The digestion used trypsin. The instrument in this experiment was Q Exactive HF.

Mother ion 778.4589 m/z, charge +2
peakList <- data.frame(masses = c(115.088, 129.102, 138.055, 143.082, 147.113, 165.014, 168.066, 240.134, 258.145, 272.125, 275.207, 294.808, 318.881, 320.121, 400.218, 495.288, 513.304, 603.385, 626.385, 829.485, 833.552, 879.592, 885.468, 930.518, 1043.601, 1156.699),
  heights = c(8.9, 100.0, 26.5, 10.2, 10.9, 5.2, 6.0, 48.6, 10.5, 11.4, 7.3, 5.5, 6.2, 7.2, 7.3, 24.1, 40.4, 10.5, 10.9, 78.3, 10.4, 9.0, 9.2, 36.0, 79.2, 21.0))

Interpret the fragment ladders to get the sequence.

The precursor ion (m/z 778.4589, charge 2+) has a neutral mass of 1554.903 Da.

The y ions, taken from the C-terminus, build up from water plus a proton (19.018):
y1 147.113: +128.095 = K
y2 275.207: +128.094 = K
y(n) 603.385: +328.178 = a gap of unknown composition
y(n) 829.485: +226.100 = maybe E + P; order not shown
y(n) 930.518: +101.033 = T
y(n) 1043.601: +113.083 = L/I
y(n) 1156.699: +113.098 = L/I
Remainder from the last y ion to MH+: 399.21 = a gap of unknown composition

Stepping through the b ions from the N-terminus, beginning from a proton (1.007):
b2 143.082: +142.075 = perhaps A + A
b3 272.125: +129.043 = E
b4 400.218: +128.093 = K
b5 513.304: +113.086 = L/I
b6 626.385: +113.081 = L/I

These singly charged ions give only part of the sequence: [gap 142.075]EKLLT[gap 226.100][gap 328.178]KK. Any L could be I.

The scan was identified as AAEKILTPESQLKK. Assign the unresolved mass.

142.075 Da is AA, whose residues add up to 142.074.
226.100 Da is PE, whose residues add up to 226.095.
328.178 Da is SQL, whose residues add up to 328.175.
Whole peptide: calculated 1554.898 Da, measured 1554.903.

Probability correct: 99%
Labelled peaks:
m/z 115.088: a2
m/z 129.102: y1-H2O
m/z 143.082: b2
m/z 147.113: y1
m/z 240.134: int(EK-H2O)
m/z 258.145: int(EK)
m/z 272.125: b3
m/z 275.207: y2
m/z 400.218: b4
m/z 495.288: b5-H2O
m/z 513.304: b5
m/z 603.385: y5
m/z 626.385: b6
m/z 829.485: y7
m/z 930.518: y8
m/z 1043.601: y9
m/z 1156.699: y10